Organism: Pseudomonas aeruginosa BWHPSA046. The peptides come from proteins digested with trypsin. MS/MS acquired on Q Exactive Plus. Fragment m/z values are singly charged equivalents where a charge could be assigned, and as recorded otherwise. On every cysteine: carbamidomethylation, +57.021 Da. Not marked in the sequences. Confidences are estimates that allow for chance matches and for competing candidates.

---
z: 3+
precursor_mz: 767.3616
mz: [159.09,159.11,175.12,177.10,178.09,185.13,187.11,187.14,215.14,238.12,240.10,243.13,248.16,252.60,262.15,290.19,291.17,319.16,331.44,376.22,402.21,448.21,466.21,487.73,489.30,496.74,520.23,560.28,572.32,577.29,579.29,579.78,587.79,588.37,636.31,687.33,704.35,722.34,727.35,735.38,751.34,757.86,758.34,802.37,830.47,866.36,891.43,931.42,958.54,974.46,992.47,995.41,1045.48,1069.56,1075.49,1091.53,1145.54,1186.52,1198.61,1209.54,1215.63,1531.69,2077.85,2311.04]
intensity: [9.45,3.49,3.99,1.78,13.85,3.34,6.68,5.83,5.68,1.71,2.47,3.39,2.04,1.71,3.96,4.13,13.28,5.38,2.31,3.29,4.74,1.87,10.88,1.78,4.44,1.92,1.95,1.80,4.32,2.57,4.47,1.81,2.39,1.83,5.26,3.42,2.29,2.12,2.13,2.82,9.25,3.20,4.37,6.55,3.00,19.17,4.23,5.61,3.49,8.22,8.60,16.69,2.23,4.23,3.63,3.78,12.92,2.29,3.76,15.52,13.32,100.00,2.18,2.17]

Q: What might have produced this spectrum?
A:
1. VSFDKEANTVTLEDN(deam)GIGM(ox)SR (secure)

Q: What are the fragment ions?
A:
159.11	a2
175.12	y1
187.11	b2
262.15	y2
402.21	y4-CH4SO
466.21	y4
487.73	b9-H2O^2
496.74	b9^2
560.28	b5-NH3
572.32	y6-CH4SO
577.29	b5
579.29	y5
587.79	b11-H2O^2
636.31	y6
751.34	y7
802.37	y8-CH4SO
866.36	y8
891.43	b8
931.42	y9-CH4SO
974.46	b9-H2O
992.47	b9
995.41	y9
1091.53	b10
1145.54	y11-CH4SO
1209.54	y11

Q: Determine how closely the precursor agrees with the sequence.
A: Error in ppm: -0.4 (calculated m/z 767.3619).

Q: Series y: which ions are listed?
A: y1, y2, y4, y5, y6, y7, y8, y9 and y11.